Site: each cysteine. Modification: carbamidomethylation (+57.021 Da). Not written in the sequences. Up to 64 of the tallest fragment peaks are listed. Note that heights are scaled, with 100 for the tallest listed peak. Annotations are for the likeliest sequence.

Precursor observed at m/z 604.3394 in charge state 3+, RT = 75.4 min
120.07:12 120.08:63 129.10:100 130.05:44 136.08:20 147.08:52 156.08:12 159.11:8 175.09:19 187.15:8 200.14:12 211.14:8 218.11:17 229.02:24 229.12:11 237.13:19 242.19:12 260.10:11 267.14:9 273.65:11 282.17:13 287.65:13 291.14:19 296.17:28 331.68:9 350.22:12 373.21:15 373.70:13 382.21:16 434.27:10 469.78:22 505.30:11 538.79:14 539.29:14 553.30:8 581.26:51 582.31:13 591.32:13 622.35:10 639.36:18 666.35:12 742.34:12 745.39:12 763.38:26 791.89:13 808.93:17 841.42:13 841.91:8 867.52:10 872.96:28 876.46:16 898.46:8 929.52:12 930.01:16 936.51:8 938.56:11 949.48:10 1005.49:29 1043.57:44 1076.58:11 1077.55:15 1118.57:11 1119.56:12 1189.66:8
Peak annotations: imm. F = 120.08, b_5^2 = 296.17, b_7^2 = 382.21, b_7-H2O^2 = 373.21, b_10^2 isotope = 539.29, b_10^2 = 538.79, b_5 = 591.32, b_5-NH3^2 = 287.65, y_1 = 120.07, b_9-H2O = 929.52, b_7-H2O = 745.39, b_10 = 1076.58, y_5 = 622.35, b_6^2 = 331.68, y_2 = 267.14, b_2-NH3 = 211.14, b_11 = 1189.66
Plausible peptides:
* KVEPHATIAEIKNLFT, 90%
Mods: none; Formula: C83H135N21O24; Monoisotopic mass: 1809.9989 Da; Cleavages seen: 7 of 15; Organism: Homo sapiens; Precursor neutral mass: 1809.996 Da; Stretches of unproven order: K1-H5, I8-E10, K12-L14

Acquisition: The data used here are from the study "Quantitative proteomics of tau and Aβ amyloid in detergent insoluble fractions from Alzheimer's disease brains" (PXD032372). Species of origin: Homo sapiens. The sample: material: frontal cortex; clinical group: Alzheimer's disease. Digestion protease: Lys-N. Tandem mass spectra were obtained on Orbitrap Eclipse by means of HCD fragmentation.